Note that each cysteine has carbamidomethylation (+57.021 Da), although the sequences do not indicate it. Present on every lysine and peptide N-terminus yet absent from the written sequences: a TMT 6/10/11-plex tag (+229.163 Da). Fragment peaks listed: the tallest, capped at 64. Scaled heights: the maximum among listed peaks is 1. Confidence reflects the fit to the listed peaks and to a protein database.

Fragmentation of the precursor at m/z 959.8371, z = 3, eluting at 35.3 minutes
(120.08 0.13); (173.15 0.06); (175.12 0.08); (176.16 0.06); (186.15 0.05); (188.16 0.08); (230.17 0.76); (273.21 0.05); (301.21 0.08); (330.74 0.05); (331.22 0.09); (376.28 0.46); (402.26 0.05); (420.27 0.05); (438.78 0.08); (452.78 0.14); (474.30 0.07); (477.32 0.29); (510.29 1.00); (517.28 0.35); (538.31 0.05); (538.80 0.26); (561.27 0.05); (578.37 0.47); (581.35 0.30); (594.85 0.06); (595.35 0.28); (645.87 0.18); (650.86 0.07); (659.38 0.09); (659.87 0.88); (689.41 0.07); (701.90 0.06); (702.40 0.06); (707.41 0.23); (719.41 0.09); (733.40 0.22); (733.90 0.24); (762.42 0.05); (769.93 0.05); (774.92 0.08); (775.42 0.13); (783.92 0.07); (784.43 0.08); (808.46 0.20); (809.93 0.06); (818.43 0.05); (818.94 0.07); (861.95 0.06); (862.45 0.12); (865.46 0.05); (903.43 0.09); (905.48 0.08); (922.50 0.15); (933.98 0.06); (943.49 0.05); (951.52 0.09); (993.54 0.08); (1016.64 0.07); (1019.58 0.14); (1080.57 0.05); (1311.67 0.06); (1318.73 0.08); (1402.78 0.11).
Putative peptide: TKSEN(deam)GLEFTSSGSANTETTK - very high
Mods: deamidation on N5; Formula: C113[13C]12H204N27[15N]3O46; Calculated monoisotopic mass: 2876.4860 Da; Mass error: +1.2 ppm; Intensity explained: 72%; Bond coverage: 16 of 20; Species: Mus musculus; Precursor neutral mass: 2876.489 Da
What each peak is: F immonium 120.08, whole tag 230.17, b1 331.22, y1 376.28, b4++ 452.78, y2 477.32, b5++ 510.29, b6++ 538.80, y3 578.37, b7++ 595.35, b8-H2O++ 650.86, b8++ 659.87, y4 707.41, b9++ 733.40, b9++ M+1 733.90, b10-H2O++ 774.92, b10-H2O++ M+1 775.42, b10++ 783.92, b10++ M+1 784.43, y5 808.46, b11-H2O++ 818.43, b11-NH3++ 818.94, b12-H2O++ 861.95, b12-H2O++ M+1 862.45, y6-NH3 905.48, y6 922.50, b14-H2O++ 933.98, y7 993.54, b5 1019.58, y8 1080.57, y11 1311.67, b8 1318.73

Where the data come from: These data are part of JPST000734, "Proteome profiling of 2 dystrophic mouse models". The sample analysed here came from Mus musculus. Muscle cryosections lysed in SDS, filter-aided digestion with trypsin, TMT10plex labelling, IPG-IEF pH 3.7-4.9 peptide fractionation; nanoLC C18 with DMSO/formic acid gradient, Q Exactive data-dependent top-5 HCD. Conditions of this sample: strain: C57BL/6 background; material: tibialis anterior muscle; health: mixed: healthy and Duchenne muscular dystrophy models; time: 16 weeks of age; multiplexed genotypes: wild type, mdx, mdx52 (3 mice each); fraction: IEF fraction 45. Digestion was done with trypsin. Fragment spectra were generated by HCD and measured on Q Exactive.